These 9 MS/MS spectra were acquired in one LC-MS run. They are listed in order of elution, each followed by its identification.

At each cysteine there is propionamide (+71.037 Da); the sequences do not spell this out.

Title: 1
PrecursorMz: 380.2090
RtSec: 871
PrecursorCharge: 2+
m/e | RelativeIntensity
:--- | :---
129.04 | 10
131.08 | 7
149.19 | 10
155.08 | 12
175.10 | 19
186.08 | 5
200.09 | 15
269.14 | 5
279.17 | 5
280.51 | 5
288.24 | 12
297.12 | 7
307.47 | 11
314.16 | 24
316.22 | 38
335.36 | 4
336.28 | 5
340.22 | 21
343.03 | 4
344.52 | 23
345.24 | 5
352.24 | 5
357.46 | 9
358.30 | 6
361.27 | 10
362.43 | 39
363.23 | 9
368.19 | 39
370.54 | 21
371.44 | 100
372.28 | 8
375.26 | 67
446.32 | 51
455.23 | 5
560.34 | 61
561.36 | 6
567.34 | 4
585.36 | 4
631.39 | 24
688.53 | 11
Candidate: AGANASIR (confidence 99%)
Modifications: none; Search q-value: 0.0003
Fragment assignments:
175.10 y1
288.24 y2
375.26 y3
446.32 y4
560.34 y5
631.39 y6
316.22 y6^2+
688.53 y7
129.04 b2
200.09 b3
314.16 b4
585.36 b7
297.12 b4-NH3
368.19 b5-NH3
455.23 b6-NH3
567.34 b7-H2O
371.44 prec-H2O^2+
561.36 y5 M+1

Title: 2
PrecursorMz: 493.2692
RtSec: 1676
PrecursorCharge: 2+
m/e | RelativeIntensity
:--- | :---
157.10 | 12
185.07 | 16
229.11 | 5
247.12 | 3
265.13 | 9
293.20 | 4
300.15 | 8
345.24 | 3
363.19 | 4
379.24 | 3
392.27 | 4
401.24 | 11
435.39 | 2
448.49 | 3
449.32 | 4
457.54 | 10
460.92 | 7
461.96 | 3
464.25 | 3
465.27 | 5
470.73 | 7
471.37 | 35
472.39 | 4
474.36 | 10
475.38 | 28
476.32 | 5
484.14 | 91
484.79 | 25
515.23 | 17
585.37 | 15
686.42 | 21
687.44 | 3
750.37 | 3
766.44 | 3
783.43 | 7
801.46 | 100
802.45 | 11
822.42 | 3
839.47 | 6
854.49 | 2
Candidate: ALDTNPNLK (confidence 99%)
Modifications: none; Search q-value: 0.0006
Fragment assignments:
471.37 y4
585.37 y5
293.20 y5^2+
686.42 y6
801.46 y7
185.07 b2
300.15 b3
401.24 b4
515.23 b5
839.47 b8
783.43 y7-H2O
822.42 b8-NH3
157.10 a2
484.14 prec-H2O^2+
472.39 y4 M+1
687.44 y6 M+1
802.45 y7 M+1

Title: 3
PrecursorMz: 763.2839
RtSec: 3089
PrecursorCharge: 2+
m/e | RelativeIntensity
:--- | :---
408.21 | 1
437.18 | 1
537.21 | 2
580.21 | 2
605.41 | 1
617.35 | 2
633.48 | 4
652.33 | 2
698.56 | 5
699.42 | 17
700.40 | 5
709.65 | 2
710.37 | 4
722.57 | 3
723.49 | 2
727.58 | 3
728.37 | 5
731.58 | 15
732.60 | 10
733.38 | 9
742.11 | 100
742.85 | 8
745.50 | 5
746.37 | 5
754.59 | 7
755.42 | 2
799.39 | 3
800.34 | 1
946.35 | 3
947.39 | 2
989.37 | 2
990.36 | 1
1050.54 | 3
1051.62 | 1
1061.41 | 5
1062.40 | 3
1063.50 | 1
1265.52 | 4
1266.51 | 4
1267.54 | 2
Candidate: MEGFDM(ox)FDEM(ox)NK (confidence 90%)
Modifications: oxidation on M6 and oxidation on M10; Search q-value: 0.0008
Fragment assignments:
408.21 y3
537.21 y4
652.33 y5
799.39 y6
946.35 y7
1061.41 y8
633.48 y10^2+
989.37 b8
699.42 a6
800.34 y6 M+1
947.39 y7 M+1
990.36 b8 M+1
1062.40 y8 M+1

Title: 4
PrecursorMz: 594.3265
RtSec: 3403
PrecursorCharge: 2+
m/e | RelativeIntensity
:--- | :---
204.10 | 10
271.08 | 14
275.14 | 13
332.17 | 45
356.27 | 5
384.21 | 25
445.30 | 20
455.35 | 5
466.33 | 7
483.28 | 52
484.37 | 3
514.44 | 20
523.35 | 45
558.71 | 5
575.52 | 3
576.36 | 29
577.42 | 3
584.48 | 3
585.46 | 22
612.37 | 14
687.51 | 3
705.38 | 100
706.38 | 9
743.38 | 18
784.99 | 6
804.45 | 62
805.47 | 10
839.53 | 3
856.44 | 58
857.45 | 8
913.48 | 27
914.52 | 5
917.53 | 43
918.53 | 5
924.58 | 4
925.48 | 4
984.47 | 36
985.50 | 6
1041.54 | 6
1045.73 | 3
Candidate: AAQLVEMLGAGK (confidence 99%)
Modifications: none; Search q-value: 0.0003
Fragment assignments:
204.10 y2
275.14 y3
332.17 y4
445.30 y5
576.36 y6
705.38 y7
804.45 y8
917.53 y9
523.35 y10^2+
558.71 y11^2+
271.08 b3
384.21 b4
483.28 b5
612.37 b6
743.38 b7
856.44 b8
913.48 b9
984.47 b10
1041.54 b11
514.44 y10-H2O^2+
466.33 b5-NH3
839.53 b8-NH3
356.27 a4
455.35 a5
585.46 prec-H2O^2+
484.37 b5 M+1
577.42 y6 M+1
706.38 y7 M+1
805.47 y8 M+1
857.45 b8 M+1
914.52 b9 M+1
918.53 y9 M+1
985.50 b10 M+1

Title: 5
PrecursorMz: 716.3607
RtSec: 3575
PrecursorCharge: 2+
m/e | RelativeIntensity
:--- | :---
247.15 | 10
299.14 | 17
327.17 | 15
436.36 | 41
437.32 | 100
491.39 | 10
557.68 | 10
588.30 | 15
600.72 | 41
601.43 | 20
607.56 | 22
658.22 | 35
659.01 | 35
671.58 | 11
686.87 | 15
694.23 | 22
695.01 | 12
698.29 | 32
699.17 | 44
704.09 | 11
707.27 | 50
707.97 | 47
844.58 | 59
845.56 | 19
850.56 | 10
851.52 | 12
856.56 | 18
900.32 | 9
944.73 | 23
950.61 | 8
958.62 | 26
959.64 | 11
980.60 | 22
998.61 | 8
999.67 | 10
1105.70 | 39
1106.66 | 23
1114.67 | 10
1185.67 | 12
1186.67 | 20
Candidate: YYFNPDTAIISK (confidence 90%)
Modifications: none; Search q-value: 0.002
Fragment assignments:
844.58 y8
958.62 y9
1105.70 y10
327.17 b2
588.30 b4
299.14 a2
707.27 prec-H2O^2+
845.56 y8 M+1
959.64 y9 M+1
1106.66 y10 M+1

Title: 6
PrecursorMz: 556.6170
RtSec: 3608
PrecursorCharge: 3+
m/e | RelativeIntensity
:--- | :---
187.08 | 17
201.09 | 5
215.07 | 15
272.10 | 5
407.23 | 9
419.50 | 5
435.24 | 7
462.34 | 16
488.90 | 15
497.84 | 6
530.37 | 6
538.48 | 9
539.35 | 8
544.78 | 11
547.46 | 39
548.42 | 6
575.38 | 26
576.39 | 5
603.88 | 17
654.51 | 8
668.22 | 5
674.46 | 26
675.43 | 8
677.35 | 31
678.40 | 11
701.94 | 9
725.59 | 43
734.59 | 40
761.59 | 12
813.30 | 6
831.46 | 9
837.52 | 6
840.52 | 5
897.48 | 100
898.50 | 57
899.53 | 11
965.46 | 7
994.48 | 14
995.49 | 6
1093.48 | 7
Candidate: TVDPSDDTYVLTLTK (confidence 90%)
Modifications: none; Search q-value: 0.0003
Fragment assignments:
462.34 y4
575.38 y5
674.46 y6
837.52 y7
419.50 y7^2+
734.59 y13^2+
201.09 b2
831.46 b8
994.48 b9
497.84 b9^2+
1093.48 b10
547.46 b10^2+
603.88 b11^2+
654.51 b12^2+
761.59 b14^2+
725.59 y13-H2O^2+
813.30 b8-H2O
407.23 b8-H2O^2+
488.90 b9-H2O^2+
538.48 b10-H2O^2+
701.94 b13-H2O^2+
576.39 y5 M+1
675.43 y6 M+1
995.49 b9 M+1

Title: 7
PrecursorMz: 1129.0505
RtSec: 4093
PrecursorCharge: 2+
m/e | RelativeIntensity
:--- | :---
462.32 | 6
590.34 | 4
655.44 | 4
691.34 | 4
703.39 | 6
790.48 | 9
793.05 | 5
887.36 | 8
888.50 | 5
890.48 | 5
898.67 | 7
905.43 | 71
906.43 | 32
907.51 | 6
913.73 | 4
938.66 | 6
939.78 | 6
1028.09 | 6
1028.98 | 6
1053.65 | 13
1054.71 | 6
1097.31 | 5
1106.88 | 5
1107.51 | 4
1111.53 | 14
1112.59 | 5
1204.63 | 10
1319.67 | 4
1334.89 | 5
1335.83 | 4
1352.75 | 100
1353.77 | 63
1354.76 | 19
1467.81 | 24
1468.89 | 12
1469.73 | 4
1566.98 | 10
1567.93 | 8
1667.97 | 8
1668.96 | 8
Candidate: MASGDKTVDPSDDTYVLTLTK (confidence 90%)
Modifications: none; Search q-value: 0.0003
Fragment assignments:
938.66 y8
1053.65 y9
1352.75 y12
1467.81 y13
1566.98 y14
1667.97 y15
1028.09 y19^2+
590.34 b6
691.34 b7
790.48 b8
905.43 b9
1204.63 b12
1319.67 b13
1334.89 y12-H2O
887.36 b9-H2O
906.43 b9 M+1
1054.71 y9 M+1
1353.77 y12 M+1
1468.89 y13 M+1
1567.93 y14 M+1
1668.96 y15 M+1

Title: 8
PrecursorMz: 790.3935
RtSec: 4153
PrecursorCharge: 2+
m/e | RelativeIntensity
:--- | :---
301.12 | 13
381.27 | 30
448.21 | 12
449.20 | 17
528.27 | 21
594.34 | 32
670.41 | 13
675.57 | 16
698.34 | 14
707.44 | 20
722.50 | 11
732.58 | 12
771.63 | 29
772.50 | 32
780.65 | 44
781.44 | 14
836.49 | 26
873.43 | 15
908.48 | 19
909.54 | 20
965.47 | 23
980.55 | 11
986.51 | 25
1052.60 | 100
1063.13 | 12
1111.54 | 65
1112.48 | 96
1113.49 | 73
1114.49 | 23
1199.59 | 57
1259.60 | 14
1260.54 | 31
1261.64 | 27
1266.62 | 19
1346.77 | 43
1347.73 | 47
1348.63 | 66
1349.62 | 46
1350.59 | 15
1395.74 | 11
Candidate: AIEDVSEELNVFSK (confidence 99%)
Modifications: none; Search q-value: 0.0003
Fragment assignments:
381.27 y3
594.34 y5
707.44 y6
836.49 y7
965.47 y8
1052.60 y9
1266.62 y11
1395.74 y12
698.34 y12^2+
528.27 b5
873.43 b8
986.51 b9
1199.59 b11
1346.77 b12

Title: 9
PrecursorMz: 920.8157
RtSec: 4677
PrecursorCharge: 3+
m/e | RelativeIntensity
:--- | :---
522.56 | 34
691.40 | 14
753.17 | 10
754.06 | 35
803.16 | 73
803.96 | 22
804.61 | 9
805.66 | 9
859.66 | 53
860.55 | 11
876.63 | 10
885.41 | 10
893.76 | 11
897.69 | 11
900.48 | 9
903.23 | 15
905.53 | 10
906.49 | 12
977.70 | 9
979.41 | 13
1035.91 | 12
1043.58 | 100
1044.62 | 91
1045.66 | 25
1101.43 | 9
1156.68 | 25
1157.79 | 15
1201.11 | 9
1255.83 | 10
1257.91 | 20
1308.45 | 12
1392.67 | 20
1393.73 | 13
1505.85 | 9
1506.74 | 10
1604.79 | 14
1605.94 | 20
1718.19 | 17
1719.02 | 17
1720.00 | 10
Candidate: ISLEEFWASDVDIVIPAALENSITK (confidence 90%)
Modifications: none; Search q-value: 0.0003
Fragment assignments:
691.40 y6
804.61 y7
1043.58 y10
522.56 y10^2+
1156.68 y11
1255.83 y12
905.53 b7
1392.67 b12
1505.85 b13
1604.79 b14
803.16 b14^2+
859.66 b15^2+
979.41 b18^2+
1035.91 b19^2+
1157.79 y11 M+1
1393.73 b12 M+1
1506.74 b13 M+1

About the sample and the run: Sample organism: Clostridioides difficile 630. Recorded for this sample: strain: 630Δerm; material: cells; extract: cytosolic protein fraction; medium: brain heart infusion (BHI) complex medium; time: late exponential phase; internal standard: 15N-labelled cells grown on 15N-CDCM. Proteins were proteolysed with trypsin. The measurements used LTQ Orbitrap Velos as the mass spectrometer and CID for fragmentation. Fragment masses are of low resolution, good to about 0.5 m/z.